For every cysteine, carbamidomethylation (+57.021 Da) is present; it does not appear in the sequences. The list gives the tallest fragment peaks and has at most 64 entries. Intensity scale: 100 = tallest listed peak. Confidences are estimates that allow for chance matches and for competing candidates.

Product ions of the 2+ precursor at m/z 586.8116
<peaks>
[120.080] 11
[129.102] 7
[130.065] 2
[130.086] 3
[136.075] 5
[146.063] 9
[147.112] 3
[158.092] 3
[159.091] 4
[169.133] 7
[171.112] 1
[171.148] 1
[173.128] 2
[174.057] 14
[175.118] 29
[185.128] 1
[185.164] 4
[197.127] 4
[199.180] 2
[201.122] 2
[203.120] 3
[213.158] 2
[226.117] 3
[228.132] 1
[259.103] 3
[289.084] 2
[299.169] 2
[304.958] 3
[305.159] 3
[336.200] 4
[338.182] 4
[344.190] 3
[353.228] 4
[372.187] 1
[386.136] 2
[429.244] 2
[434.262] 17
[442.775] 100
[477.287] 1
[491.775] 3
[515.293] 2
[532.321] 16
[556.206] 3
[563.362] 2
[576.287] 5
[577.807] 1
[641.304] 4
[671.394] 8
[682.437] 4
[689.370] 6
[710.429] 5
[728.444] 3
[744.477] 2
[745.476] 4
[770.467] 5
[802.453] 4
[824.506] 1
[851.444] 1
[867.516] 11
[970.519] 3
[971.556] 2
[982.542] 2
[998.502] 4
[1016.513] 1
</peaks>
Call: (ac)-MDPVRPLFR, probability 99%
Modifications: acetylation on the N-terminus | Molecular formula: C53H85N15O13S | Precursor error: -7.3 ppm | Intensity explained: 73% | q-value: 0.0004 | Organism: Mus musculus | Precursor neutral mass: 1171.609 Da | Order taken from the database: V4-R5, P6-L7
Peak identities:
| m/z | ion |
|---|---|
| 175.118 | y1 |
| 532.321 | y4 |
| 442.775 | y7(2+) |
| 174.057 | b1 |
| 289.084 | b2 |
| 386.136 | b3 |
| 641.304 | b5 |
| 851.444 | b7 |
| 998.502 | b8 |
| 158.092 | y1-NH3 |
| 305.159 | y2-NH3 |
| 515.293 | y4-NH3 |
| 671.394 | y5-NH3 |
| 336.200 | y5-NH3(2+) |
| 770.467 | y6-NH3 |
| 867.516 | y7-NH3 |
| 434.262 | y7-NH3(2+) |
| 982.542 | y8-NH3 |
| 491.775 | y8-NH3(2+) |
| 146.063 | a1 |
| 970.519 | a8 |
| 577.807 | parent-H2O(2+) |
| 169.133 | internal PV-CO |
| 197.127 | internal PV |
| 353.228 | internal PVR |
| 563.362 | internal PVRPL |
| 710.429 | internal PVRPLF |
| 120.080 | immonium F |

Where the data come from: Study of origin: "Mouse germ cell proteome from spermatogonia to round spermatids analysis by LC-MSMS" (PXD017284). The sample was prepared from Mus musculus. Experimental condition: material: male germ cells; fraction: fraction 5. Peptides were generated by digestion with trypsin. Acquisition: HCD on Q Exactive HF.